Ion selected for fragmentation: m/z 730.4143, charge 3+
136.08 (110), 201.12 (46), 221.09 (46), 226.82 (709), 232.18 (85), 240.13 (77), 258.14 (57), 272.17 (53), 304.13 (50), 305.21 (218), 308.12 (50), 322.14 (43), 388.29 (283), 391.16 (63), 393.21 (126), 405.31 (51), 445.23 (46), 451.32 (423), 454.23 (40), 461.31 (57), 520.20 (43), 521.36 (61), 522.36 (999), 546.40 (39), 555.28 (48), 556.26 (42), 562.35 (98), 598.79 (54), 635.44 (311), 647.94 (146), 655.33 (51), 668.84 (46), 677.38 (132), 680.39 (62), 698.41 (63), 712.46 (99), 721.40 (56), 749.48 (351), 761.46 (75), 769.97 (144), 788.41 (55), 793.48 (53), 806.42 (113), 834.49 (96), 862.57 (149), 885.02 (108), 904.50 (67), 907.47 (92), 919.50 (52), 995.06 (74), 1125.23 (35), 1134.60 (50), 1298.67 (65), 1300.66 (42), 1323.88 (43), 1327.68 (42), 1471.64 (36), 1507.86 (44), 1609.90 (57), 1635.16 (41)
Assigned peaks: 136.08 immonium Y, 201.12 b2, 221.09 internal-GY, 240.13 b3-H2O, 258.14 b3, 304.13 internal-GYT-H2O, 305.21 intact tag, 308.12 internal-SGY, 322.14 internal-GYT, 451.32 y1, 522.36 y2, 546.40 internal-K[+304.2071]L, 562.35 internal-EK[+304.2071], 635.44 y3, 647.94 y6++, 655.33 b9-H2O++, 677.38 internal-DEK[+304.2071], 712.46 y7++, 749.48 y4, 761.46 y8-NH3++, 769.97 y8++, 806.42 internal-EDEK[+304.2071], 834.49 y9++, 862.57 y5, 885.02 y10++, 995.06 y12++, 1327.68 b9
First choice: LSGYTEDEK[+304.2071]LNIAK[+304.2071], secure, 99%
PTMs: a TMTpro tag on K9 and a TMTpro tag on K14; Monoisotopic mass: 2188.2236 Da; Mass error: -1.2 ppm; Bond coverage: 12 of 13; Precursor neutral mass: 2188.221 Da; Stretches of unproven order: L1-S2

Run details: Protease: trypsin. Acquisition instrument: Orbitrap Fusion Lumos.